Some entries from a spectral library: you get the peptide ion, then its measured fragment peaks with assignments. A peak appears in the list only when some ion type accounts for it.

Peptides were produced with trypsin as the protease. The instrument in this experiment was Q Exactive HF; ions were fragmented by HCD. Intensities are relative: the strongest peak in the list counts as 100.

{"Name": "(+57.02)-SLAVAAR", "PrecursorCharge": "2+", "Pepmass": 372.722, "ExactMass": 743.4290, "mz": [112.0874, 115.0869, 117.0661, 143.0816, 143.1179, 157.1337, 158.0925, 171.1127, 175.1190, 185.1285, 229.1296, 230.1500, 240.1342, 242.1499, 246.1563, 258.1447, 300.1664, 313.1867, 317.1930, 329.1818, 399.2336, 416.2617, 470.2732, 487.2988, 600.3836], "height": [2, 4, 41, 3, 6, 7, 11, 9, 28, 25, 9, 79, 3, 7, 3, 13, 13, 2, 14, 2, 1, 22, 3, 100, 9], "annotation": ["R-NH3 immonium", "int. AA-CO", "a1+", "int. AA", "int. AV-CO", "int. LA-CO", "y1-NH3+", "int. AV", "y1+", "int. LA", "y2-NH3+", "a2+", "b2-H2O+", "int. AVA", "y2+", "b2+", "y3-NH3+", "int. AVAA", "y3+", "b3+", "y4-NH3+", "y4+", "y5-NH3+", "y5+", "y6+"]}
Assignment confidence: 0.85

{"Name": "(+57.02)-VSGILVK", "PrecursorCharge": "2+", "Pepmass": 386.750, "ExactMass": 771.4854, "mz": [129.1025, 130.0865, 143.1180, 147.1130, 171.1129, 216.1347, 228.1721, 244.1295, 246.1815, 258.1449, 283.1401, 284.1971, 301.1512, 359.2656, 371.2290, 414.2342, 529.3712, 616.4034], "height": [100, 8, 4, 12, 8, 3, 2, 3, 13, 19, 3, 7, 3, 5, 9, 3, 8, 16], "annotation": ["a1+", "y1-NH3+", "int. GI-CO", "y1+", "int. GI", "a2+", "y2-H2O+", "b2+", "y2+", "int. SGI", "b3-H2O+", "int. GIL", "b3+", "y3+", "int. SGIL", "b4+", "y5+", "y6+"]}
Assignment confidence: 0.90

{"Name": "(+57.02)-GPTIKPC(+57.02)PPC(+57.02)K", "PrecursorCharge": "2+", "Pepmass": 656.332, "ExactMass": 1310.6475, "mz": [129.1026, 130.0871, 147.1130, 184.1085, 212.1033, 230.0958, 242.1854, 258.0912, 285.1561, 295.1411, 307.1442, 313.1517, 355.1420, 386.1850, 404.1974, 408.2242, 483.2398, 501.2501, 599.3122, 758.3347, 811.4128, 886.4294, 999.5118], "height": [53, 12, 15, 16, 40, 11, 10, 21, 9, 38, 11, 11, 6, 10, 20, 22, 10, 100, 14, 71, 15, 31, 13], "annotation": ["y1-H2O+", "y1-NH3+", "y1+", "a2+", "b2+", "int. PC(+57.02)-CO", "int. IK", "int. PC(+57.02)", "a3+", "b3-H2O+", "y2+", "b3+", "int. PC(+57.02)P", "y3-H2O+", "y3+", "b4-H2O+", "y4-H2O+", "y4+", "y10++", "y6+", "b7+", "y7+", "y8+"]}
Assignment confidence: 0.85

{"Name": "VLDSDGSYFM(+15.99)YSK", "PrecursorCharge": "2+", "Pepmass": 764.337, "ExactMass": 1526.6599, "mz": [120.0808, 129.1021, 130.0863, 136.0758, 147.1128, 185.1649, 213.1597, 234.1441, 328.1877, 397.2091, 458.1711, 480.2453, 544.2432, 691.3039, 790.3708, 934.4332, 998.4290, 1113.4359, 1200.4801, 1201.4750, 1315.5089], "height": [34, 55, 22, 88, 24, 100, 34, 19, 9, 9, 7, 11, 12, 9, 10, 9, 18, 8, 9, 13, 13], "annotation": ["F immonium", "y1-H2O+", "y1-NH3+", "Y immonium", "y1+", "a2+", "b2+", "y2+", "b3+", "y3+", "int. YFM(+15.99)", "y4-CH4SO+", "y4+", "y5+", "y6-CH4SO+", "y8-CH4SO+", "y8+", "y9+", "y10+", "y10+ isotope", "y11+"]}
Assignment confidence: 0.99